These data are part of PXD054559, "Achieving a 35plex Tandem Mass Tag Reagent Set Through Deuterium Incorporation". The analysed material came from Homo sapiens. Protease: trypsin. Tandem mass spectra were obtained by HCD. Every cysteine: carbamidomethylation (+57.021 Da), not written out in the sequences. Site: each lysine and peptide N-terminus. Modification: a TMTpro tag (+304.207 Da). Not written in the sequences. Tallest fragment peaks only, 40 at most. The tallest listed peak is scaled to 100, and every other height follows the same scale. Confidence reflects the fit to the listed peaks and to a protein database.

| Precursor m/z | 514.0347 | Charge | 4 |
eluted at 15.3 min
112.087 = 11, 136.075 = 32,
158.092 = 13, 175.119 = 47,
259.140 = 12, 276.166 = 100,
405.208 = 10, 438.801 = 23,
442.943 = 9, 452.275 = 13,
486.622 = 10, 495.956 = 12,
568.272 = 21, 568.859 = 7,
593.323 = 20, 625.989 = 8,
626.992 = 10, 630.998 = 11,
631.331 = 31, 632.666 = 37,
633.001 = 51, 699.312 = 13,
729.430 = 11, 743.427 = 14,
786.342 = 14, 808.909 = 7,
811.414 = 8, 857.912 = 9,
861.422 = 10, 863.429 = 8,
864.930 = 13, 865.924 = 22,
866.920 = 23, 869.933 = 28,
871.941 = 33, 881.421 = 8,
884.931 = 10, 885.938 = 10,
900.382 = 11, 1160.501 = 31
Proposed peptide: KRPYNSMYETR
Match confidence: 0.99
Monoisotopic mass: 2052.1072 Da
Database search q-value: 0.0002
Source protein: Pre-mRNA-splicing factor SLU7 (SLU7, O95391)
Organism: Homo sapiens
Measured neutral mass: 2052.110 Da
Peak assignments: y2 at 276.166, y1 at 175.119, Y immonium at 136.075, y9 at 1160.501, b2-NH3++ at 438.801, y4 at 568.272, b9+++ at 593.323, y6 at 786.342, b7++ at 743.427, b6+++ at 452.275, y5 at 699.312, y1-NH3 at 158.092, y2-NH3 at 259.140, b7+++ at 495.956, R-NH3 immonium at 112.087, y7 at 900.382, y3 at 405.208, b4-NH3++ at 568.859